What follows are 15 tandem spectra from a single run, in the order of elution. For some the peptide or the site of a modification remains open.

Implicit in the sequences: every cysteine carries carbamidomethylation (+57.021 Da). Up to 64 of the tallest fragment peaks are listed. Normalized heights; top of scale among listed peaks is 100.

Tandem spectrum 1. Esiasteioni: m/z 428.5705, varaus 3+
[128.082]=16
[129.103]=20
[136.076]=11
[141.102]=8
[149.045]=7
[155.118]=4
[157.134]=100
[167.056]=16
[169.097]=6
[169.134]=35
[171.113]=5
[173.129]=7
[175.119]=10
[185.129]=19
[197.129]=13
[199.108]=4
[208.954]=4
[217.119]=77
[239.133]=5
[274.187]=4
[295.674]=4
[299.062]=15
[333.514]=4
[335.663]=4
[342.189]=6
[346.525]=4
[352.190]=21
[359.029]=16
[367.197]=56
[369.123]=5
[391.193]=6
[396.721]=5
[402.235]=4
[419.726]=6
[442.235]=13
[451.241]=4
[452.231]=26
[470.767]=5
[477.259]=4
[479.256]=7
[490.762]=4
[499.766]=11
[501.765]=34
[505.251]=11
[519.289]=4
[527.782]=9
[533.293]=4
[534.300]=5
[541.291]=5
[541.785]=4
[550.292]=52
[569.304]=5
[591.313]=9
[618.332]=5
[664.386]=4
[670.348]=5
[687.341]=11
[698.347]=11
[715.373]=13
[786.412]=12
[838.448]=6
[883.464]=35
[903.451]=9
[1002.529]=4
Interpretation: none found
Precursor neutral mass: 1282.690 Da

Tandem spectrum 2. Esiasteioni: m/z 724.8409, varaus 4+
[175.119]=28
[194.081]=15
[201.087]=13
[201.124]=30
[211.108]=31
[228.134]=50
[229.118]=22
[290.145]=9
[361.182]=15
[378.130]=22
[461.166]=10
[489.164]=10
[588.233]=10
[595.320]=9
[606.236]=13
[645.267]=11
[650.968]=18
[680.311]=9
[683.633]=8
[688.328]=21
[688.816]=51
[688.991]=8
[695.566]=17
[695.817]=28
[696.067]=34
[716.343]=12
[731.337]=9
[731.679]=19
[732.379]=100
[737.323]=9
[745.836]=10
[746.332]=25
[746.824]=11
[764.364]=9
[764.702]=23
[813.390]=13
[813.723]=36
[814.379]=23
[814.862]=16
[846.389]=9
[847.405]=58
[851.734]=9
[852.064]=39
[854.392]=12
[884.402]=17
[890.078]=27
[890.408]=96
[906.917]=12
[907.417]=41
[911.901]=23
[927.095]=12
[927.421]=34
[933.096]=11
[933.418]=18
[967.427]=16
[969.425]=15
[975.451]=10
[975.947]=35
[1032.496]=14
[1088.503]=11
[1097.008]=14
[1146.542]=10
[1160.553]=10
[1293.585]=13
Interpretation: VQDDFVEIHGKHN[Deamidated]ERQ[Deamidated]DDHGYISR - high
Modifications: deamidation on N13 and deamidation on Q16
Elemental formula: C123H182N38O44
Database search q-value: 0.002
Precursor neutral mass: 2895.334 Da
Marked peaks: 175.12 (y1), 201.12 (internal IS), 211.11 (b2-NH3), 228.13 (b2), 229.12 (internal VE), 378.13 (internal DDF), 588.23 (b5-NH3), 595.32 (y5), 650.97 (y16³⁺), 680.31 (y11-NH3²⁺), 688.82 (y11²⁺), 731.68 (y18³⁺), 732.38 (y6), 737.32 (y12-H2O²⁺), 746.33 (y12²⁺), 764.70 (y19³⁺), 813.72 (y20³⁺), 814.86 (y13²⁺), 847.41 (y7), 852.06 (y21³⁺), 890.41 (y22³⁺), 907.42 (y15²⁺), 933.10 (y23³⁺), 967.43 (y16-NH3²⁺), 975.95 (y16²⁺), 1032.50 (y17²⁺), 1088.50 (y18-NH3²⁺), 1097.01 (y18²⁺), 1146.54 (y19²⁺)

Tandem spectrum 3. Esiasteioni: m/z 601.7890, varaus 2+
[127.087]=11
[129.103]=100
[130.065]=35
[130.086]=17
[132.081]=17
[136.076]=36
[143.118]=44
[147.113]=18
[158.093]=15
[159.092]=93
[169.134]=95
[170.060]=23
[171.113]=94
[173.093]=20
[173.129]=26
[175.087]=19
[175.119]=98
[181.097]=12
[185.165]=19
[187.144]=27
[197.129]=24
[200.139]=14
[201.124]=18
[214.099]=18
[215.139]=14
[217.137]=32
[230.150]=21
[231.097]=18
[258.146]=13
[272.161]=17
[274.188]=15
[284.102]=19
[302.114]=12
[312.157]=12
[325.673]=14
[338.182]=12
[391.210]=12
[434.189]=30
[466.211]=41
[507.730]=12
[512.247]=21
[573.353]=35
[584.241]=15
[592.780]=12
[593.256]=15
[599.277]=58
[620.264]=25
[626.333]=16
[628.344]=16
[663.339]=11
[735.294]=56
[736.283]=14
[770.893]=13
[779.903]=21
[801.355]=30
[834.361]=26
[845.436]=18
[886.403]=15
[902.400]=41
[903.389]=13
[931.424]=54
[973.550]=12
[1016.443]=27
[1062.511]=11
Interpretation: VATPVDWKDGD - high
Modifications: none
Elemental formula: C53H79N13O19
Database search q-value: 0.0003
Precursor neutral mass: 1201.563 Da
Termini: one end was not made by the enzyme
Marked peaks: 143.12 (a2), 159.09 (Imm-W), 171.11 (b2), 272.16 (b3), 312.16 (internal PVD), 434.19 (y4), 466.21 (y8²⁺), 507.73 (y9-H2O²⁺), 592.78 (p-H2O²⁺), 620.26 (y5), 626.33 (internal PVDWK), 735.29 (y6), 834.36 (y7), 931.42 (y8)

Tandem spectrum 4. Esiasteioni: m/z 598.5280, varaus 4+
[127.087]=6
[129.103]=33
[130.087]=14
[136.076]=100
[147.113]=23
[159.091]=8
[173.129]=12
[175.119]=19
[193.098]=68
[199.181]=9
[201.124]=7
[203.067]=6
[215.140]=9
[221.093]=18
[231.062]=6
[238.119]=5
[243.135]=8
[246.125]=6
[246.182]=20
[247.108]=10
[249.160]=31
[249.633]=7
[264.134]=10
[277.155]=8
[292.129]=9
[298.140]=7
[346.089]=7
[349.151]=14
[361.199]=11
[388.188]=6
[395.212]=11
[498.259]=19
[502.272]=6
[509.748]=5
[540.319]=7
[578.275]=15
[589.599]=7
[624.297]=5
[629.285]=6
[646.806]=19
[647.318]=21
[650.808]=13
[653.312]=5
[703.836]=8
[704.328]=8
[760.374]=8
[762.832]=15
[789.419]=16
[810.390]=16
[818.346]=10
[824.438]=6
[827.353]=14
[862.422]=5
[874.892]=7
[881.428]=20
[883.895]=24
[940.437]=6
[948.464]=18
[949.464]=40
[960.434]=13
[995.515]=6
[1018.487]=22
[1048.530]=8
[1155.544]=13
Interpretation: unidentified
Precursor neutral mass: 2390.083 Da

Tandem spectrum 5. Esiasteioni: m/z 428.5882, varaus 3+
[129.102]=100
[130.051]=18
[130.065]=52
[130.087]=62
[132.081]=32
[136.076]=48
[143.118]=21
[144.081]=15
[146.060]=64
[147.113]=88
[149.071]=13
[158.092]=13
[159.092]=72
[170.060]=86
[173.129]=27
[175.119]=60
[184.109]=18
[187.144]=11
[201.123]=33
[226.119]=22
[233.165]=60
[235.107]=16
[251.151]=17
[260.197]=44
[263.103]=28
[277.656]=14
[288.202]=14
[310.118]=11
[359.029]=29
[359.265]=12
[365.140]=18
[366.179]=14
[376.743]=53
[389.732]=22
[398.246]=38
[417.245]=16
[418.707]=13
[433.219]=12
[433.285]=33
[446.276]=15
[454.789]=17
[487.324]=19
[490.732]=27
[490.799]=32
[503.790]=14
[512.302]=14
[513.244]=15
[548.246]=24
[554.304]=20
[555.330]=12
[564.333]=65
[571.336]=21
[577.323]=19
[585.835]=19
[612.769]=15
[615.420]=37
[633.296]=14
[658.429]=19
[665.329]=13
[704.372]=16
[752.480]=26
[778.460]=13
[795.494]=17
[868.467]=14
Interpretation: [Carbamyl]-LFDIHKQVLK - medium / LFDIHK[Carbamyl]QVLK - very low
Precursor neutral mass: 1282.743 Da
Marked peaks (top candidate): 129.10 (a1), 130.09 (y1-NH3), 147.11 (y1), 260.20 (y2), 359.27 (y3), 366.18 (internal DIH), 376.74 (y6²⁺), 433.29 (y7²⁺), 487.32 (y4), 490.80 (y8²⁺), 513.24 (internal FDIH), 555.33 (y9-H2O²⁺), 564.33 (y9²⁺), 615.42 (y5), 752.48 (y6)

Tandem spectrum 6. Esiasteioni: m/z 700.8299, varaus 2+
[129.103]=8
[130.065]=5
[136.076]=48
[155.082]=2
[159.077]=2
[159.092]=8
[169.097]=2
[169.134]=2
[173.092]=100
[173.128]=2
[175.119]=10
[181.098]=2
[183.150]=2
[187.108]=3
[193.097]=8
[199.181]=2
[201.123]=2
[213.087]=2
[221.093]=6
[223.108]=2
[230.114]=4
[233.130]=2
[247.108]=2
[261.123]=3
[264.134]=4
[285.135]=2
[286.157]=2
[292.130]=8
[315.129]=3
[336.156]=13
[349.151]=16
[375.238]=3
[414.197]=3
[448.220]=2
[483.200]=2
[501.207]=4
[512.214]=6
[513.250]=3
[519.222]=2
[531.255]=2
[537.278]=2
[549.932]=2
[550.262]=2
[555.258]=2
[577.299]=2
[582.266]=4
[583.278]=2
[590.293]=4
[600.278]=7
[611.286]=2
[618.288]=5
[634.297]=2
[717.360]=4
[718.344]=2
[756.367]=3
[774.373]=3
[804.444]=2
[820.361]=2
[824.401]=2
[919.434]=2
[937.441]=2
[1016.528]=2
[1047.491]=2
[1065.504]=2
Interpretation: VSSGTWVGYQYPG - high
Modifications: none
Elemental formula: C65H89N15O20
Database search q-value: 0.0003
Precursor neutral mass: 1399.645 Da
Termini: one end was not made by the enzyme
Marked peaks: 136.08 (Imm-Y), 155.08 (y2-H2O), 159.08 (internal GT), 159.09 (Imm-W), 169.10 (b2-H2O), 173.09 (y2), 187.11 (b2), 193.10 (internal GY-CO), 221.09 (internal GY), 233.13 (internal YP-CO), 261.12 (internal YP), 264.13 (internal YQ-CO), 286.16 (internal WV), 292.13 (internal YQ), 336.16 (y3), 349.15 (internal GYQ), 414.20 (b5-H2O), 448.22 (internal VGYQ), 512.21 (internal GYQY), 590.29 (a6), 600.28 (b6-H2O), 618.29 (b6), 717.36 (b7), 756.37 (b8-H2O), 774.37 (b8), 919.43 (b9-H2O), 937.44 (b9), 1047.49 (b10-H2O), 1065.50 (b10)

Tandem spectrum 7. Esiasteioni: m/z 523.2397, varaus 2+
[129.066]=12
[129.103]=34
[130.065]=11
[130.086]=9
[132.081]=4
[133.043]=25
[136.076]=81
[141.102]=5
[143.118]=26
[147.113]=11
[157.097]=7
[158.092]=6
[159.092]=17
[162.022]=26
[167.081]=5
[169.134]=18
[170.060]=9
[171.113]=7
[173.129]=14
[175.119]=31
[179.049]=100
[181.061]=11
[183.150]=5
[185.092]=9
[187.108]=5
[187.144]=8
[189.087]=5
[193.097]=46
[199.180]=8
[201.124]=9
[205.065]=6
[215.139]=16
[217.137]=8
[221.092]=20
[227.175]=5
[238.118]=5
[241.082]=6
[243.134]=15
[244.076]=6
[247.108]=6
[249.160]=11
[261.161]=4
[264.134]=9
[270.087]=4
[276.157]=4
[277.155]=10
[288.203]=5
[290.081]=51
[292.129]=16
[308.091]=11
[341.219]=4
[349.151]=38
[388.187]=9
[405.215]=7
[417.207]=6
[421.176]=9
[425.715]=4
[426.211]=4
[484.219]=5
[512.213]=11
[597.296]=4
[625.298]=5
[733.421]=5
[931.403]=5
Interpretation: GYQYILEC - high
Modifications: only the fixed ones
Elemental formula: C47H68N10O15S
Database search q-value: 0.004
Precursor neutral mass: 1044.465 Da
Termini: one end was not made by the enzyme
Marked peaks: 133.04 (Imm-C(cam)), 136.08 (Imm-Y), 179.05 (y1), 193.10 (a2), 199.18 (internal IL-CO), 215.14 (internal LE-CO), 221.09 (b2), 227.18 (internal IL), 243.13 (internal LE), 249.16 (internal YI-CO), 264.13 (internal YQ-CO), 277.16 (internal YI), 290.08 (y2-H2O), 292.13 (internal YQ), 308.09 (y2), 349.15 (b3), 405.22 (internal QYI), 421.18 (y3), 484.22 (a4), 512.21 (b4), 625.30 (b5)

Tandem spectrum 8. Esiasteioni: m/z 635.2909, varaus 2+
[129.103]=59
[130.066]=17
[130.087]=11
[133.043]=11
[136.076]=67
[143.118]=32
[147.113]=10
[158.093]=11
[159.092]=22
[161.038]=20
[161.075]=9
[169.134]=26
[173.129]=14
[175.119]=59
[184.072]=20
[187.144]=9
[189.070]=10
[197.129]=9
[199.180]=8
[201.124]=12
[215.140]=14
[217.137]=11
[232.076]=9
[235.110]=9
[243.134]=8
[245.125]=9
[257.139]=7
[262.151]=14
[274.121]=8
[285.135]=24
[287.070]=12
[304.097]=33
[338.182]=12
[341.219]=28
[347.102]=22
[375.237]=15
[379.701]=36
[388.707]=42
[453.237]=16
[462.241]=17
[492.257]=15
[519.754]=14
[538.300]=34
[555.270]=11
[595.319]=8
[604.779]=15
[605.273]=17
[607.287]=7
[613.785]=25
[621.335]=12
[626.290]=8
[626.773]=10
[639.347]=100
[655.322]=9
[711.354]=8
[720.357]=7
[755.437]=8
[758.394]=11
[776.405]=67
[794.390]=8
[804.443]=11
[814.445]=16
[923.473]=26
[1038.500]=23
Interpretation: CADFHTYLSR - high
Modifications: only the fixed ones
Elemental formula: C55H80N16O17S
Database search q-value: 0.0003
Precursor neutral mass: 1268.567 Da
Termini: one end was not made by the enzyme
Marked peaks: 133.04 (a1), 136.08 (Imm-Y), 158.09 (y1-NH3), 173.13 (internal LS-CO), 175.12 (y1), 201.12 (internal LS), 232.08 (b2), 245.13 (y2-NH3), 257.14 (internal FH-CO), 262.15 (y2), 285.14 (internal FH), 347.10 (b3), 375.24 (y3), 379.70 (y6-H2O²⁺), 388.71 (y6²⁺), 453.24 (y7-H2O²⁺), 462.24 (y7²⁺), 519.75 (y8²⁺), 538.30 (y4), 555.27 (y9²⁺), 621.34 (y5-H2O), 626.77 (p-NH3²⁺), 639.35 (y5), 758.39 (y6-H2O), 776.41 (y6), 923.47 (y7), 1038.50 (y8)

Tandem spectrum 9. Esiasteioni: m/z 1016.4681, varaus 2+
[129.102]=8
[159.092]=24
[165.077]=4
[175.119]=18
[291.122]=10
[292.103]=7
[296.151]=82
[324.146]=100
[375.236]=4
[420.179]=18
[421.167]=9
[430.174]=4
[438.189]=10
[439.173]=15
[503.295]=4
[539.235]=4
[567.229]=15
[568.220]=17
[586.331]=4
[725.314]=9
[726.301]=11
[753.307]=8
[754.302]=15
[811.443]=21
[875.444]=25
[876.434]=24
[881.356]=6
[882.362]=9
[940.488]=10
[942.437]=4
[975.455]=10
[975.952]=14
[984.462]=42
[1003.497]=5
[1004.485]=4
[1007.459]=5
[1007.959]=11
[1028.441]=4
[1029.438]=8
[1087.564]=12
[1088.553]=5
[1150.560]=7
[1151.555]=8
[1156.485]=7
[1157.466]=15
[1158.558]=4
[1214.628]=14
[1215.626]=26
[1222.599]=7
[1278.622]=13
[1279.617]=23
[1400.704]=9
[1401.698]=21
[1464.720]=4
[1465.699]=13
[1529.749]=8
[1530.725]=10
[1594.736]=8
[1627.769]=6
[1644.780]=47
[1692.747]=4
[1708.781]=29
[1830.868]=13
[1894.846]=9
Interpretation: HWNEWGAFQ[Deamidated]PQM[Oxidation]QSLR - low / HWNEWGAFQPQ[Deamidated]M[Oxidation]QSLR - very low / HWNEWGAFQ[Deamidated]P[Oxidation]QMQSLR - very low
Precursor neutral mass: 2030.922 Da
Marked peaks (top candidate): 159.09 (Imm-W), 175.12 (y1), 296.15 (a2), 324.15 (b2), 375.24 (y3), 420.18 (b3-H2O), 421.17 (b3-NH3), 430.17 (internal WNE), 438.19 (b3), 503.30 (y4), 539.24 (a4), 567.23 (b4), 586.33 (y5-CH4SO), 725.31 (a5), 753.31 (b5), 811.44 (y7-CH4SO), 875.44 (y7), 940.49 (y8-CH4SO), 984.46 (p-CH4SO²⁺), 1004.49 (y8), 1007.46 (p-H2O²⁺), 1007.96 (p-NH3²⁺), 1028.44 (b8), 1151.56 (y9), 1222.60 (y10), 1279.62 (y11), 1401.70 (y12-CH4SO), 1465.70 (y12), 1594.74 (y13), 1644.78 (y14-CH4SO), 1708.78 (y14), 1830.87 (y15-CH4SO), 1894.85 (y15)

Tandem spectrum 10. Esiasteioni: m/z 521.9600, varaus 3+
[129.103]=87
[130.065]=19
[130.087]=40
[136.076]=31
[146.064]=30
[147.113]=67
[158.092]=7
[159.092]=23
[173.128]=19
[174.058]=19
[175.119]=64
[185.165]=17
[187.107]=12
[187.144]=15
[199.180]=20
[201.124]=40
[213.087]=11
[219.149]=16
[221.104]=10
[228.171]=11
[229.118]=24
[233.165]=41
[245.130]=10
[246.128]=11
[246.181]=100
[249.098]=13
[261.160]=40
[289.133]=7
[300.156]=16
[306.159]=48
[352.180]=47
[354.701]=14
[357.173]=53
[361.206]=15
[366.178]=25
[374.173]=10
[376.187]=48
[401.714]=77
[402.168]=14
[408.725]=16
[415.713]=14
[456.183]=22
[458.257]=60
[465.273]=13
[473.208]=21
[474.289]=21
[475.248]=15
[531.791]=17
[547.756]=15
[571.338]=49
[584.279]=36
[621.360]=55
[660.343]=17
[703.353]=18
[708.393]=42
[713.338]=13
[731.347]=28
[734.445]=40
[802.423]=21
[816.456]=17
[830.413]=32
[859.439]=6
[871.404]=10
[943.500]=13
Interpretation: SD[Dehydrated]RDKFVIFLDVK - very low / SDRD[Dehydrated]KFVIFLDVK - very low / S[Dehydrated]DRDKFVIFLDVK - very low
Precursor neutral mass: 1562.858 Da
Marked peaks (top candidate): 129.10 (y1-H2O), 130.09 (y1-NH3), 147.11 (y1), 228.17 (y2-H2O), 246.18 (y2), 357.17 (b6-H2O²⁺), 361.21 (y3), 366.18 (b6²⁺), 376.19 (internal FLD), 415.71 (b7²⁺), 456.18 (b4), 474.29 (y4), 584.28 (b5), 621.36 (y5), 703.35 (a6), 713.34 (b6-H2O), 731.35 (b6), 734.45 (y6), 802.42 (a7), 830.41 (b7), 943.50 (b8)

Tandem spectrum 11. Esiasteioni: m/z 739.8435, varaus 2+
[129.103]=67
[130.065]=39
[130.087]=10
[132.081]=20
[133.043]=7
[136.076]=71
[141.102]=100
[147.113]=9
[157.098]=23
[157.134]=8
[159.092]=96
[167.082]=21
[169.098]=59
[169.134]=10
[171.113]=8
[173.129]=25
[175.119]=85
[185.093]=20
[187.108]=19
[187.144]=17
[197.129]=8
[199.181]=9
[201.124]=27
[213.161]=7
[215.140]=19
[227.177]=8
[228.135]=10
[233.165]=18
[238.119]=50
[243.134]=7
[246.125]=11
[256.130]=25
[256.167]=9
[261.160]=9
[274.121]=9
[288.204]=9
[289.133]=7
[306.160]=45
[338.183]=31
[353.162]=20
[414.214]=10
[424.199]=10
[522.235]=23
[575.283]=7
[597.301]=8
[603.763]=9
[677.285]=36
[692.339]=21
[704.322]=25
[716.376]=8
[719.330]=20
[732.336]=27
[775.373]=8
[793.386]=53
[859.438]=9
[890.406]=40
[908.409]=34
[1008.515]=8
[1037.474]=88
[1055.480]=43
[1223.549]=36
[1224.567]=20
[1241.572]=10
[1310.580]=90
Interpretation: APSWFD[Dehydrated]TGLSEMR - fairly high
Modifications: dehydration on D6
Elemental formula: C66H95N17O20S
Precursor neutral mass: 1477.672 Da
Marked peaks: 141.10 (a2), 157.10 (internal PS-CO), 159.09 (Imm-W), 167.08 (internal PS-H2O), 169.10 (b2), 171.11 (internal GL), 173.13 (internal LS-CO), 175.12 (y1), 185.09 (internal PS), 201.12 (internal LS), 228.14 (a3), 238.12 (b3-H2O), 246.13 (internal SW-CO), 256.13 (b3), 274.12 (internal SW), 289.13 (y2-NH3), 306.16 (y2), 424.20 (b4-H2O), 522.24 (y4), 603.76 (y10-NH3²⁺), 692.34 (y6), 704.32 (y12²⁺), 775.37 (y7-H2O), 793.39 (y7), 890.41 (y8), 1037.47 (y9), 1223.55 (y10), 1310.58 (y11)

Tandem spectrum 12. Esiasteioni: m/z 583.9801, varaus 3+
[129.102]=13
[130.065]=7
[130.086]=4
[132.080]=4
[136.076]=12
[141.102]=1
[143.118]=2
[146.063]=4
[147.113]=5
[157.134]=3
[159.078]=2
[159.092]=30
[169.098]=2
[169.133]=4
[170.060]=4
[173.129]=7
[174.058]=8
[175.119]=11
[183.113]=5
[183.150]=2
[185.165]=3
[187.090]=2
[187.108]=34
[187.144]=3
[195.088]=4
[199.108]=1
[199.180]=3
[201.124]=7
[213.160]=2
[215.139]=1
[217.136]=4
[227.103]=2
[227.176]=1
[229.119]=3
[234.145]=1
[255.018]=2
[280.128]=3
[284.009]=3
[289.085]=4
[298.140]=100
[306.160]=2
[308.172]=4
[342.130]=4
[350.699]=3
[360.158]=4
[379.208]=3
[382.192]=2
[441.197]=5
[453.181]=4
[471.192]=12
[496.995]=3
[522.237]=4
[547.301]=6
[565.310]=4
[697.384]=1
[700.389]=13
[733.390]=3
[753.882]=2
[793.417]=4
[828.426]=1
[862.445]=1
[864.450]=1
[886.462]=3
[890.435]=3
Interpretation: GHIASVLN[Deamidated]AWPEDVIK - high
Modifications: deamidation on N8
Elemental formula: C80H124N20O24
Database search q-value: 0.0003
Precursor neutral mass: 1748.918 Da
Marked peaks: 129.10 (y1-H2O), 130.09 (y1-NH3), 147.11 (y1), 159.09 (Imm-W), 195.09 (b2), 308.17 (b3), 342.13 (internal PED), 350.70 (y6²⁺), 379.21 (b4), 441.20 (internal PEDV), 547.30 (b6-H2O), 565.31 (b6), 700.39 (y6), 793.42 (b8), 864.45 (b9), 886.46 (y7)

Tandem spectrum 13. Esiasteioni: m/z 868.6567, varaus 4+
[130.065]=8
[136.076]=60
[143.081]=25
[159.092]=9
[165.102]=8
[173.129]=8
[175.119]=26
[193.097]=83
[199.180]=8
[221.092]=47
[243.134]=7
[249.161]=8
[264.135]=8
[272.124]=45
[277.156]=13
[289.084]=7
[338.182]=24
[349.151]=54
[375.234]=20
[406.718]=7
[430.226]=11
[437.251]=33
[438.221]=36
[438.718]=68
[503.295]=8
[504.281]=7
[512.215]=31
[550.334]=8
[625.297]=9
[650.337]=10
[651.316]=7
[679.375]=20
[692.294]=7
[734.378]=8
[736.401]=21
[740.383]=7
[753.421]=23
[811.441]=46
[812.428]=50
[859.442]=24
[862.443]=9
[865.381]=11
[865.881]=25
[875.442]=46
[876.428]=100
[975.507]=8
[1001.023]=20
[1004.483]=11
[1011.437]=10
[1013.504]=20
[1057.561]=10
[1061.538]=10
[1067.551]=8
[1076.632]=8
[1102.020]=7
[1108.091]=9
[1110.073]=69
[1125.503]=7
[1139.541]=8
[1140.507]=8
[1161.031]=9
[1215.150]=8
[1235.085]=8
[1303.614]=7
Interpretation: GYQYLLEPGDFRHWN[Deamidated]EWGAFQPQM[Oxidation]Q[Deamidated]SLR - very low / GYQYLLEPGDFRHWN[Deamidated]EWGAFQPQ[Deamidated]M[Oxidation]QSLR - very low / GYQYLLEPGDFRHWN[Deamidated]EWGAFQ[Deamidated]PQM[Oxidation]QSLR - very low
Precursor neutral mass: 3470.598 Da
Marked peaks (top candidate): 136.08 (Imm-Y), 159.09 (Imm-W), 175.12 (y1), 193.10 (a2), 221.09 (b2), 243.13 (internal LE), 249.16 (internal YL-CO), 277.16 (internal YL), 349.15 (b3), 375.23 (y3), 406.72 (y7-CH4SO²⁺), 438.72 (y7²⁺), 504.28 (y4), 512.22 (b4), 625.30 (b5), 651.32 (y5), 812.43 (y7-CH4SO), 876.43 (y7), 1004.48 (y8), 1125.50 (b18²⁺), 1161.03 (b19²⁺)

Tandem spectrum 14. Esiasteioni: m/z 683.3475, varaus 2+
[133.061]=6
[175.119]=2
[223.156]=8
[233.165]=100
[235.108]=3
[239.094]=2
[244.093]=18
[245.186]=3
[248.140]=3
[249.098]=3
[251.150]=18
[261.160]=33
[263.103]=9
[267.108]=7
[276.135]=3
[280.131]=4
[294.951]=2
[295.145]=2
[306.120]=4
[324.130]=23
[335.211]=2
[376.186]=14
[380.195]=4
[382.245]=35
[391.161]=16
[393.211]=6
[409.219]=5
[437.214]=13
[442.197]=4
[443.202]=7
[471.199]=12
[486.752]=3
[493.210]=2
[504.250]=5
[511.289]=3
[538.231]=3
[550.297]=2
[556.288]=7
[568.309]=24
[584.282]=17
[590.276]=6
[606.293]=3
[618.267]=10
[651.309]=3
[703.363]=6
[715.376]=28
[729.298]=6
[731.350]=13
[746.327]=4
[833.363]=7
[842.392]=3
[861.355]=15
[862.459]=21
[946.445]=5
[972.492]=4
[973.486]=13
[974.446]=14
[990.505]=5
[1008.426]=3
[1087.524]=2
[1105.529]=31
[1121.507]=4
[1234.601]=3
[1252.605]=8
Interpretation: LFDQFFGEHLL - high
Modifications: none
Elemental formula: C67H92N14O17
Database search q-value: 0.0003
Precursor neutral mass: 1364.680 Da
Termini: one end was not made by the enzyme
Marked peaks: 223.16 (internal HL-CO), 233.17 (a2), 235.11 (internal FD-CO), 244.09 (internal DQ), 245.19 (y2), 248.14 (internal QF-CO), 249.10 (internal EH-H2O), 251.15 (internal HL), 261.16 (b2), 263.10 (internal FD), 267.11 (internal EH), 276.14 (internal QF), 295.15 (internal FF), 306.12 (internal GEH-H2O), 324.13 (internal GEH), 376.19 (b3), 380.20 (internal EHL), 382.25 (y3), 391.16 (internal FDQ), 437.21 (internal GEHL), 471.20 (internal FGEH), 486.75 (y8-H2O²⁺), 504.25 (b4), 511.29 (y4), 538.23 (internal FDQF), 550.30 (y5-H2O), 568.31 (y5), 651.31 (b5), 715.38 (y6), 862.46 (y7), 972.49 (y8-H2O), 973.49 (y8-NH3), 990.51 (y8), 1087.52 (y9-H2O), 1105.53 (y9), 1121.51 (b9), 1234.60 (b10), 1252.61 (y10)

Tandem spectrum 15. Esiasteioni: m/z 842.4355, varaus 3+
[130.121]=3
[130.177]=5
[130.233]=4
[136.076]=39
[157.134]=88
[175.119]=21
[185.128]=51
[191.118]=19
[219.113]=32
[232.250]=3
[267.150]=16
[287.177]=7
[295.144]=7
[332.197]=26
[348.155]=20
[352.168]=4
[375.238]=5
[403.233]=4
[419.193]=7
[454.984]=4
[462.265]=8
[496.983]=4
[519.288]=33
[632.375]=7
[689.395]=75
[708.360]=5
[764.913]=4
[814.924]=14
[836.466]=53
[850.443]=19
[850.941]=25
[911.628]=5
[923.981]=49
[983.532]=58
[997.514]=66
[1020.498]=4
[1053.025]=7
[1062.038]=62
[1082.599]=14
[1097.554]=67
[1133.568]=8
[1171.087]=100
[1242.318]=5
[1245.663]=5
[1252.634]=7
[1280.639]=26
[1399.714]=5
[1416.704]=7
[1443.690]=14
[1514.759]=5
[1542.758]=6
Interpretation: unknown
Precursor neutral mass: 2524.285 Da

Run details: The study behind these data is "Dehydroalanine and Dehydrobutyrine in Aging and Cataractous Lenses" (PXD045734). The sample was taken from Homo sapiens. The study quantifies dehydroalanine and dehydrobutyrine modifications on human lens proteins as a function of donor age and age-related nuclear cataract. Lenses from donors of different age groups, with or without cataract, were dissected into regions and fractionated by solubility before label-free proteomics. Recorded for this sample: material: lens fiber cells; extract: urea-insoluble fraction; lens region: cortex. Digestion protease: trypsin. Fragmentation: HCD; instrument: Q Exactive.